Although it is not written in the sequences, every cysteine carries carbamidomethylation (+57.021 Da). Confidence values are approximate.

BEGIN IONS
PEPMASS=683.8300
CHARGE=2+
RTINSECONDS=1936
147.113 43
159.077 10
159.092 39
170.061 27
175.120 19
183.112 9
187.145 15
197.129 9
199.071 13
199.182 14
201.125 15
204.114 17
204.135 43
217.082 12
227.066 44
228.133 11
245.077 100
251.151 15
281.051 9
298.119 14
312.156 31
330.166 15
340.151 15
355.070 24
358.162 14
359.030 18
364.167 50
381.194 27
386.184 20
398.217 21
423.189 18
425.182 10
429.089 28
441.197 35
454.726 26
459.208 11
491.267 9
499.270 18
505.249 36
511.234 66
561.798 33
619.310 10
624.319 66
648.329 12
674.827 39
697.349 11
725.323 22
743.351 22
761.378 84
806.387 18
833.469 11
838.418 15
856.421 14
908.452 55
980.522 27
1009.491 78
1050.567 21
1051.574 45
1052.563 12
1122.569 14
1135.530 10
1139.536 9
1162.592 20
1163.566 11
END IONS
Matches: {"EDITFHLFCGK": 0.99}
Matched intensity: 64%; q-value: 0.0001; Observed mass: 1365.645 Da; Order not fixed by the main ion series: none
Identified fragments:
| m/z | ion |
|---|---|
| 147.113 | y1 |
| 204.135 | y2 |
| 217.082 | a2 |
| 227.066 | b2-18 |
| 245.077 | b2 |
| 251.151 | int(HL) |
| 330.166 | a3 |
| 340.151 | b3-18 |
| 358.162 | b3 |
| 364.167 | y3 |
| 381.194 | y6^2 |
| 386.184 | int(TFH) |
| 398.217 | int(FHL) |
| 441.197 | b4-18 |
| 454.726 | y7^2 |
| 459.208 | b4 |
| 499.270 | int(ITFH) |
| 505.249 | y8^2 |
| 511.234 | y4 |
| 561.798 | y9^2 |
| 619.310 | y10^2 |
| 624.319 | y5 |
| 674.827 | precursor-18^2 |
| 725.323 | b6-18 |
| 761.378 | y6 |
| 838.418 | b7-18 |
| 856.421 | b7 |
| 908.452 | y7 |
| 1009.491 | y8 |
| 1122.569 | y9 |

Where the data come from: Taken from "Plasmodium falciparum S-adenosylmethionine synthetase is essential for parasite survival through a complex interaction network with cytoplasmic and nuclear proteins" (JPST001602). The sample: organism: Plasmodium falciparum; strain: NF54; extract: streptavidin pull-down of biotinylated proteins; method: nanoLC-MS/MS Orbitrap Exploris 480 DDA positive mode. enzyme=trypsin. The method of fragmentation was HCD.